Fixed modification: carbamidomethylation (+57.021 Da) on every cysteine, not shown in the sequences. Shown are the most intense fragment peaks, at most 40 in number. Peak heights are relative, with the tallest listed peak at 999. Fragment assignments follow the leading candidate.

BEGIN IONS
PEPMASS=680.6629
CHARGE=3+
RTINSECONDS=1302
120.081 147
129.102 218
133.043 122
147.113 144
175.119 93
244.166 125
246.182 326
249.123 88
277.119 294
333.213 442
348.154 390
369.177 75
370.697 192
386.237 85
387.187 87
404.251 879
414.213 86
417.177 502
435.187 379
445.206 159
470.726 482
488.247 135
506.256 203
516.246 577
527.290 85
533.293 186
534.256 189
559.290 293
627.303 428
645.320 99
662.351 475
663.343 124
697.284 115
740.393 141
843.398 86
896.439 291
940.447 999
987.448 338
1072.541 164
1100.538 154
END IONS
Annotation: 147.113 (y1 +K), 244.166 (y2 +P), 843.398 (y7), 940.447 (y8 +P), 470.726 (y8^2), 627.303 (b6), 740.393 (b7 +L), 370.697 (b7^2), 414.213 (b8^2 +S), 987.448 (b9 +C), 1100.538 (b10 +I), 129.102 (y1-H2O), 1072.541 (a10), 133.043 (immonium C(cam))
First choice: RCPGGVLSCIPDNNQQPK [strong]
Elemental formula: C83H138N28O28S2 | Monoisotopic mass: 2038.9677 Da | Protein match: A-kinase anchor protein 17A (AKAP17A, Q02040) | Position in protein: 541-558 | Precursor neutral mass: 2038.967 Da | Stretches of unproven order: R1-V6, D12-Q16

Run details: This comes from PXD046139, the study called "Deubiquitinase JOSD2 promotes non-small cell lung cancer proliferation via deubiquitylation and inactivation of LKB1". The sample was prepared from Homo sapiens. Digestion: trypsin. Spectra from Q Exactive Plus, fragmentation method HCD.